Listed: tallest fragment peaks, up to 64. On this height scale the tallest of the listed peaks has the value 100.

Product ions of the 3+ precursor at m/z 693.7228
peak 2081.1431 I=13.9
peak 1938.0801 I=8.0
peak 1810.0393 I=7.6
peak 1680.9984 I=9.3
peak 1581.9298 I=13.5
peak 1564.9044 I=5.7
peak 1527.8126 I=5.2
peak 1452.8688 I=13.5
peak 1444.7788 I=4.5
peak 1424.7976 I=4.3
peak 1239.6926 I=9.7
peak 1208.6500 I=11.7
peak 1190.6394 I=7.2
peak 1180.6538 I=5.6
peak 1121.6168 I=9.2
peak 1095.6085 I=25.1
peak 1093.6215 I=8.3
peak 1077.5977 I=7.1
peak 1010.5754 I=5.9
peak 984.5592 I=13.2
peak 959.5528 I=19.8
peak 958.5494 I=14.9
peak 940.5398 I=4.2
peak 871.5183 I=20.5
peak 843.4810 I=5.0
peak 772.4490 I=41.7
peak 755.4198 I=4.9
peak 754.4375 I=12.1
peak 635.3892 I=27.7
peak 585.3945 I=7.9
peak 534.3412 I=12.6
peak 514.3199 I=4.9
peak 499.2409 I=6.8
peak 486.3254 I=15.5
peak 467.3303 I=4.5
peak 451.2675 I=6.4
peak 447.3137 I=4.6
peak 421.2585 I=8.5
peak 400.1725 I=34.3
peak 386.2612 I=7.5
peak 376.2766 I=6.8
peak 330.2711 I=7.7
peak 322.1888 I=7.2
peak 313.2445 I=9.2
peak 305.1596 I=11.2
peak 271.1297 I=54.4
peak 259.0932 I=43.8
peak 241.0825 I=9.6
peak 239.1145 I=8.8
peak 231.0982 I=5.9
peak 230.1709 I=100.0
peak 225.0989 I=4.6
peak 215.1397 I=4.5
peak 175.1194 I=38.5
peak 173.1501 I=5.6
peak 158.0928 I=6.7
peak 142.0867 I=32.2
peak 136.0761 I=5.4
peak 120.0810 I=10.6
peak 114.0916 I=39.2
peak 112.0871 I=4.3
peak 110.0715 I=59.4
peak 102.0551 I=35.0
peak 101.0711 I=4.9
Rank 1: (ac)-VEEVQK(tmt)HSVHTLVFR (confidence 99%)
Modified residues: acetylation on the N-terminus and a TMT 6/10/11-plex tag on K6
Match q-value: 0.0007
Precursor neutral mass: 2078.147 Da
Ion assignments: y_1 +R (175.1194); y_2 +F (322.1888); y_3 +V (421.2585); y_4 +L (534.3412); y_5 +T (635.3892); y_6 +H (772.4490); y_7 +V (871.5183); y_8 +S (958.5494); y_9 +H (1095.6085); y_10 +K(tmt) (1452.8688); y_14 (1938.0801); b_1 +(ac)-V (142.0867); b_2 +E (271.1297); b_3 +E (400.1725); b_4 +V (499.2409); b_6 +QK(tmt) (984.5592); b_7 +H (1121.6168); b_8 +S (1208.6500); b_10 +VH (1444.7788); y_1-NH3 (158.0928); y_2-NH3 (305.1596); y_6-H2O (754.4375); y_6-NH3 (755.4198); y_8-H2O (940.5398); y_9-H2O (1077.5977); b_8-H2O (1190.6394); b_11-H2O (1527.8126); a_1 (114.0916); a_7 (1093.6215); a_8 (1180.6538); internal TL (215.1397); internal HS (225.0989); internal EE-CO (231.0982); internal HT (239.1145); internal EE-H2O (241.0825); internal EE (259.0932); internal VHTL (451.2675); internal QK(tmt) (486.3254); internal VQK(tmt) (585.3945); imm Q (101.0711); imm E (102.0551); imm H (110.0715); imm R-NH3 (112.0871); imm F (120.0810); cleaved tag (230.1709)

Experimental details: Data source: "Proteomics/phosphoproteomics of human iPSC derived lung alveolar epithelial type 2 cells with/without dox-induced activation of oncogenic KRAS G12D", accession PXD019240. Sample source (organism): Homo sapiens. Conditions of this sample: strain: iPSC line with NKX2-1 GFP and SFTPC tdTomato reporters; material: iPSC-derived alveolar epithelial type 2 cells; genotype: doxycycline-inducible KRAS G12D in AAVS1; extract: whole proteome; tmt mix: doxycycline vs vehicle. Cleavage enzyme: trypsin. Mass spectrometer used: Q Exactive HF-X. Note that fragments of known charge are reported as if singly charged.